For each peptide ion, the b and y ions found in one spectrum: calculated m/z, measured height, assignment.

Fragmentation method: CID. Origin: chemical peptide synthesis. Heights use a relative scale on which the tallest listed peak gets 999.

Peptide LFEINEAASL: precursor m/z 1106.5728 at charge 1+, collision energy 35
390.202 80 b(3)
503.286 10 b(4)
604.294 90 y(6)
617.329 30 b(5)
717.378 40 y(7)
746.372 220 b(6)
817.409 450 b(7)
846.420 110 y(8)
888.446 999 b(8)
975.478 679 b(9)
993.489 30 y(9)

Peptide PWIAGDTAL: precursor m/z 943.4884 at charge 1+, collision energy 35
284.139 160 b(2)
397.223 250 b(3)
468.261 220 b(4)
525.282 110 b(5)
547.272 140 y(6)
640.309 999 b(6)
660.356 160 y(7)
741.357 240 b(7)
812.394 659 b(8)
846.436 30 y(8)

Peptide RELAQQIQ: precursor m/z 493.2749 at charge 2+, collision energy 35
147.076 180 y(1)
260.160 180 y(2)
286.151 40 b(2)
363.698 170 b(6)^2
388.219 130 y(3)
399.235 120 b(3)
420.240 559 b(7)^2
470.272 260 b(4)
516.278 50 y(4)
587.315 60 y(5)
598.331 210 b(5)
700.399 20 y(6)
726.389 430 b(6)
829.441 90 y(7)
839.473 999 b(7)

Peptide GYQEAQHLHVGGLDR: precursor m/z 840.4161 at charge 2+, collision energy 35
349.151 20 b(3)
403.230 20 y(3)
460.251 40 y(4)
478.193 20 b(4)
502.275 20 y(9)^2
517.273 320 y(5)
549.230 60 b(5)
566.305 10 y(10)^2
601.823 60 y(11)^2
610.794 10 b(11)^2
616.341 260 y(6)
666.344 50 y(12)^2
677.289 30 b(6)
695.847 10 b(13)^2
730.374 40 y(13)^2
753.400 500 y(7)
811.905 999 y(14)^2
814.348 180 b(7)
866.484 260 y(8)
927.432 260 b(8)
1003.543 400 y(9)
1064.491 180 b(9)
1131.602 130 y(10)
1163.559 280 b(10)
1202.639 90 y(11)
1220.581 40 b(11)
1277.602 20 b(12)
1331.682 40 y(12)
1390.686 40 b(13)
1505.713 170 b(14)

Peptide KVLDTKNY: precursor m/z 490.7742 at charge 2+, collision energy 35
182.081 77 y(1)
228.171 135 b(2)
279.168 192 b(5)^2
296.124 269 y(2)
341.255 442 b(3)
343.216 38 b(6)^2
400.237 211 b(7)^2
424.219 77 y(3)
426.727 19 y(7)^2
456.282 768 b(4)
525.267 749 y(4)
557.329 154 b(5)
640.294 365 y(5)
685.424 903 b(6)
753.378 999 y(6)
799.467 38 b(7)
852.446 711 y(7)

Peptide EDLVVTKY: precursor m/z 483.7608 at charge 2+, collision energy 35
182.081 813 y(1)
245.077 51 b(2)
310.176 762 y(2)
393.224 356 b(7)^2
411.224 85 y(3)
419.239 406 y(7)^2
457.229 135 b(4)
510.292 68 y(4)
657.345 508 b(6)
722.445 169 y(6)
785.440 999 b(7)
837.472 34 y(7)

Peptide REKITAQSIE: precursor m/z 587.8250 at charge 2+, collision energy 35
261.145 164 y(2)
286.151 131 b(2)
348.177 82 y(3)
414.246 508 b(3)
457.756 344 b(8)^2
476.235 115 y(4)
509.774 115 y(9)^2
514.298 999 b(9)^2
527.330 475 b(4)
547.272 98 y(5)
628.378 213 b(5)
648.320 33 y(6)
699.415 262 b(6)
761.404 33 y(7)
827.473 672 b(7)
914.505 229 b(8)
1027.589 33 b(9)

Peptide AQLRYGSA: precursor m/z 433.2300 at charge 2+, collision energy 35
177.087 50 y(2)
200.103 450 b(2)
234.108 20 y(3)
313.187 120 b(3)
333.682 20 y(6)^2
345.190 10 b(6)^2
388.706 270 b(7)^2
397.172 210 y(4)
469.288 200 b(4)
553.273 260 y(5)
632.352 60 b(5)
666.357 999 y(6)
689.373 100 b(6)
776.405 50 b(7)